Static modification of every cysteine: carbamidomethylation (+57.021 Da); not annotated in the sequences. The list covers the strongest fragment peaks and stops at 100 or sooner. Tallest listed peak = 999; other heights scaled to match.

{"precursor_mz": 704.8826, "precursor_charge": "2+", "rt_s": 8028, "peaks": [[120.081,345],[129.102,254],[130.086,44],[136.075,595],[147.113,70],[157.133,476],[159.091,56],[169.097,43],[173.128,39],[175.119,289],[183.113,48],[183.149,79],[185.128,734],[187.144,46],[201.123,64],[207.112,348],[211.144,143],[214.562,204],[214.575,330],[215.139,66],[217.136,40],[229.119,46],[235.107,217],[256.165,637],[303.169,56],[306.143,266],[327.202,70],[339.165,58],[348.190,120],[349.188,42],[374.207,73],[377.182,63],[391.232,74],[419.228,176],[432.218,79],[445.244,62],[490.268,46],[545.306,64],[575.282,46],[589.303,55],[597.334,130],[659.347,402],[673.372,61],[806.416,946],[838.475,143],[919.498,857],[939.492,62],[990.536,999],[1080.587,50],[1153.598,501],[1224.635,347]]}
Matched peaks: 175.119 = y(1); 432.218 = y(3); 545.306 = y(4); 659.347 = y(5); 806.416 = y(6); 919.498 = y(7); 1153.598 = y(9); 1224.635 = y(10); 185.128 = b(2); 256.165 = b(3); 490.268 = b(5); 157.133 = a(2); 173.128 = int. SL-CO; 183.113 = int. SL-H2O; 201.123 = int. SL; 207.112 = int. FS-CO; 235.107 = int. FS; 306.143 = int. AFS; 348.190 = int. FSL; 419.228 = int. LAFS; 120.081 = immonium F
Top hit: ALAFSLFNLQER - high, 99%
PTMs: none; Calculated mass: 1407.7510 Da; Intensity explained: 63%; Bonds covered: 8 of 11; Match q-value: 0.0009; Order not shown by the fragments: A1-L2, F4-S5, Q10-E11

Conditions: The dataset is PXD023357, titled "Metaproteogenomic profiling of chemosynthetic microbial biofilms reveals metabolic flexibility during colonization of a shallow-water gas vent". The sample: organism: microbial mat metagenome (Epsilon- and Gammaproteobacteria); material: filamentous microbial biofilm; setting: shallow-water marine gas vent, about 3 m depth; extract: total protein, Laemmli buffer and urea, in-gel trypsin digest; method: label-free nanoLC-MS/MS, C18, Q Exactive HF, data-dependent acquisition. The protease here was trypsin.